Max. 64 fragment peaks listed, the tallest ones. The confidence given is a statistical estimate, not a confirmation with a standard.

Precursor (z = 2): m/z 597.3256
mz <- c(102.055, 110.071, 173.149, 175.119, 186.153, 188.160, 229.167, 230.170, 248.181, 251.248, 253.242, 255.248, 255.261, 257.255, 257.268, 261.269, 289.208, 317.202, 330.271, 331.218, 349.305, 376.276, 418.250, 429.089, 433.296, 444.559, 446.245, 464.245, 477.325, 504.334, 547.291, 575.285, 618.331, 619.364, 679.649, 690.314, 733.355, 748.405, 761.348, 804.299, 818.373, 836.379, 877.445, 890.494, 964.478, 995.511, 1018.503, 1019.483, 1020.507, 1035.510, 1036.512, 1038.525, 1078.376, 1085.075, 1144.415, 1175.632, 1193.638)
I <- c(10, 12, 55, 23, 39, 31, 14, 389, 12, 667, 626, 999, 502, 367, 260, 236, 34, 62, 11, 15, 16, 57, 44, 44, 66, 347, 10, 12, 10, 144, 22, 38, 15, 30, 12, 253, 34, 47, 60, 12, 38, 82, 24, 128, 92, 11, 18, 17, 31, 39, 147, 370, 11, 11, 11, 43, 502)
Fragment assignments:
immonium E 102.055
intact tag 230.170
a1 289.208
b1 317.202
y1 376.276
a2 418.250
y2 433.296
b2 446.245
y3 504.334
a3 547.291
b3 575.285
y4 619.364
b4 690.314
a5 733.355
y5 748.405
b5 761.348
b6 818.373
y6 877.445
parent 1193.638
Best candidate: (tmt)-SEEDAGK(tmt)
Certainty: high
Alternative assignments: none in contention
Modifications: a TMT 6/10/11-plex tag on the N-terminus and a TMT 6/10/11-plex tag on K7 | Calculated monoisotopic mass: 1192.6341 Da | Precursor mass error: +2.1 ppm | Share of listed intensity explained: 26% | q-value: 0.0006 | Residues the ladder does not order: none

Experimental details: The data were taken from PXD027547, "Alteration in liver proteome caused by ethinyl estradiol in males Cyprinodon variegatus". Species: Cyprinodon variegatus. Recorded for this sample: run type: fraction series; material: liver; sex: male; TMT mix: 5 ethinyl estradiol 100 ng/L pools and 5 solvent control (DMSO) pools; time: 7 days exposure. Enzymatic digestion was performed using trypsin. The instrument used was LTQ Orbitrap Elite.